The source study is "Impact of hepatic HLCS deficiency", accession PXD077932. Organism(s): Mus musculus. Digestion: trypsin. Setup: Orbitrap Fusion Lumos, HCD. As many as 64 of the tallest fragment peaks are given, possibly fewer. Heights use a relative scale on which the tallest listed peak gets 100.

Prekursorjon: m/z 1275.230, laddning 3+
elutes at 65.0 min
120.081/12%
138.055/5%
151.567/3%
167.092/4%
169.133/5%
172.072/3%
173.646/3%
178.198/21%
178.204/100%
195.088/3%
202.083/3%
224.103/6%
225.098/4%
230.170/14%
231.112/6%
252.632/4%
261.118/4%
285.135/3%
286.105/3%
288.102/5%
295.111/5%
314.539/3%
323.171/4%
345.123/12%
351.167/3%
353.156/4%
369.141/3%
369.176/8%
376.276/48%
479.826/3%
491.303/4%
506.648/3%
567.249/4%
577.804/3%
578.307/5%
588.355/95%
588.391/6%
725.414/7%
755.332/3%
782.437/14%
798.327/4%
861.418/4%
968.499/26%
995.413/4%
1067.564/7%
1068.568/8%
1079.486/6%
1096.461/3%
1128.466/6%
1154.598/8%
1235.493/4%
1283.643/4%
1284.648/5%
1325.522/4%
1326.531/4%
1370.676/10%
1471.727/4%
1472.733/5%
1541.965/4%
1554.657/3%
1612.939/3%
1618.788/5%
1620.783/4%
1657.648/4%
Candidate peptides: {"(ac)-MNGPVDGLC(cam)DHSLSEEGAFM(ox)FTSESVGEGHPDK(tmt)": 0.90}
Modified residues: acetylation on the N-terminus, carbamidomethylation on C9, oxidation on M20 and a TMT 6/10/11-plex tag on K33; Molecular formula: C158[13C]4H244N41[15N]O59S3; Theoretical neutral mass: 3822.6650 Da; Intensity explained: 57%; Bonds covered: 15 of 32; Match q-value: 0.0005; Order not shown by the fragments: M1-N2, P4-S12, L13-M20, G27-E28
Identified fragments: 588.355 y3, 376.276 y1, 968.499 y7, 230.170 cleaved tag, 782.437 y5, 120.081 immonium F, 345.123 b3, 1370.676 y11, 1154.598 y9, 369.176 int(GPVD), 1068.568 y8 M+1, 1067.564 y8, 725.414 y4, 1472.733 y12 M+1, 295.111 int(FM(ox)), 1284.648 y10 M+1, 578.307 y9++ M+1, 1618.788 y13, 288.102 b2, 1471.727 y12, 167.092 int(GH-CO), 491.303 y2, 1326.531 b24-H2O++, 1283.643 y10, 1325.522 b12, 225.098 int(HS), 577.804 y9++, 195.088 int(GH), 172.072 int(NG)